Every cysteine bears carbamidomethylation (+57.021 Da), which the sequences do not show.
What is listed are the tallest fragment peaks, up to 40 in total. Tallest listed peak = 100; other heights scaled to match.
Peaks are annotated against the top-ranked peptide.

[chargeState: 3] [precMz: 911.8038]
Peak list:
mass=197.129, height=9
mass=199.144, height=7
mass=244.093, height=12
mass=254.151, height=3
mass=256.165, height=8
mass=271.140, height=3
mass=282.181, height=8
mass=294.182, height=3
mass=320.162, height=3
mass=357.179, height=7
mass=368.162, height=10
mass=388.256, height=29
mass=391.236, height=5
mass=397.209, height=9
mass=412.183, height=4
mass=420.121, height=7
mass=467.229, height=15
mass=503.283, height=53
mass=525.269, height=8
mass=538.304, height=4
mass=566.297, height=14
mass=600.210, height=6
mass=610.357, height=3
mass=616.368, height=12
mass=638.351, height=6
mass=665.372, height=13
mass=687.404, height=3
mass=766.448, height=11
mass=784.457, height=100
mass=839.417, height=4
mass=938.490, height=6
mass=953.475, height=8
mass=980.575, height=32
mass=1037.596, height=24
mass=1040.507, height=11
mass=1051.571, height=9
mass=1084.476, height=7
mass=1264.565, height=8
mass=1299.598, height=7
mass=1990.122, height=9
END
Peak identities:
| m/z | ion |
|---|---|
| 197.13 | int. PV |
| 199.14 | b2+ |
| 244.09 | int. N[Deamidated]GA |
| 254.15 | int. GPV |
| 256.17 | b3+ |
| 282.18 | int. PAI |
| 294.18 | int. PVP |
| 320.16 | int. VGY |
| 357.18 | int. AIN[Deamidated]G |
| 368.16 | int. GYF |
| 388.26 | y4+ |
| 397.21 | int. PAIN[Deamidated] |
| 420.12 | int. SGCD |
| 467.23 | int. VGYF |
| 503.28 | y5+ |
| 525.27 | int. PAIN[Deamidated]GA |
| 538.30 | a5+ |
| 566.30 | b5+ |
| 616.37 | y6+ |
| 665.37 | b6+ |
| 687.40 | y7+ |
| 784.46 | y8+ |
| 980.58 | y10+ |
| 1037.60 | y11+ |
| 1084.48 | b10+ |
| 1264.57 | b12-H2O+ |
Proposed sequence: VVGYFVSGCDPTIMGIGPVPAIN[Deamidated]GALK
Confidence: probable
Molecular formula: C124H197N29O36S2
Calculated monoisotopic mass: 2732.3917 Da
Mass error: -0.8 ppm
Matched intensity: 81%
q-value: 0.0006
Taxon: Mus musculus
Order not fixed by the main ion series: Y4-F5, S7-D10, P11-I16, P18-V19, G24-K27

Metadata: The material is from Mus musculus. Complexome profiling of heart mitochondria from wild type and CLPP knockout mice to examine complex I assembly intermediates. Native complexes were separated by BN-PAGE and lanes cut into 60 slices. Sample conditions: material: heart mitochondria; extract: digitonin, BN-PAGE gel slices. Digestion protease: trypsin. Spectrometer: Q Exactive. Fragment m/z values are singly charged equivalents where a charge could be assigned, and as recorded otherwise.